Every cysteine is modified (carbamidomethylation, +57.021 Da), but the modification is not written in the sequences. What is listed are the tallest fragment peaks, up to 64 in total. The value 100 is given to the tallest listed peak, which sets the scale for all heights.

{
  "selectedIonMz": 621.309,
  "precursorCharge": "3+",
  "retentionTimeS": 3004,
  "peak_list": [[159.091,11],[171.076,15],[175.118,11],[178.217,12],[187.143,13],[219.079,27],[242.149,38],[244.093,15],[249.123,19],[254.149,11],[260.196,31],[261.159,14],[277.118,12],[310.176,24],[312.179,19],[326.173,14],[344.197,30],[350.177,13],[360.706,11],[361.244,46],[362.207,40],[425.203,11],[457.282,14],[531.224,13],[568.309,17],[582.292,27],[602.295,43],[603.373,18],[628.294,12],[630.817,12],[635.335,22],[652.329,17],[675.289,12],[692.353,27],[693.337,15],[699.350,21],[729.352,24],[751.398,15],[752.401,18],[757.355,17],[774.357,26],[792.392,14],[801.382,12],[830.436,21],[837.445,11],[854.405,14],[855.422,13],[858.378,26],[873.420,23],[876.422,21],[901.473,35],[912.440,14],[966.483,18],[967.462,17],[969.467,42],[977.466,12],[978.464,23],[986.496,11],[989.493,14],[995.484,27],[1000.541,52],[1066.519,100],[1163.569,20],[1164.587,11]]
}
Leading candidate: VKQDMPPPGGYGPIDYK - 0.99
Modifications: none | Elemental formula: C85H128N20O25S | Calculated monoisotopic mass: 1860.9080 Da | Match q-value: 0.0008 | Taxon: Homo sapiens | Observed mass: 1860.905 Da | Order taken from the database: V1-M5, Y11-G12, P13-I14, Y16-K17
Peaks accounted for: y2 = 310.176 | internal-PID = 326.173 | b6^2 = 350.177 | y3 = 425.203 | y11^2 = 582.292 | b5 = 602.295 | y12^2 = 630.817 | y5 = 635.335 | b6 = 699.350 | y7 = 855.422 | y16-NH3^2 = 873.420 | b8-NH3 = 876.422 | y8 = 912.440 | y9 = 969.467 | b10-H2O = 989.493 | y10 = 1066.519 | y11 = 1163.569

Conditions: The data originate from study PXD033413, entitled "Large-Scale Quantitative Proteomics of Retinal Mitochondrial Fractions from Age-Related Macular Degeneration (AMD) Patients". The sample comes from Homo sapiens. The sample: material: retinal pigment epithelium, organelle-enriched fraction; clinical group: early AMD (Minnesota Grading System stage 2). Digest: trypsin. Instrument | Orbitrap Fusion Lumos.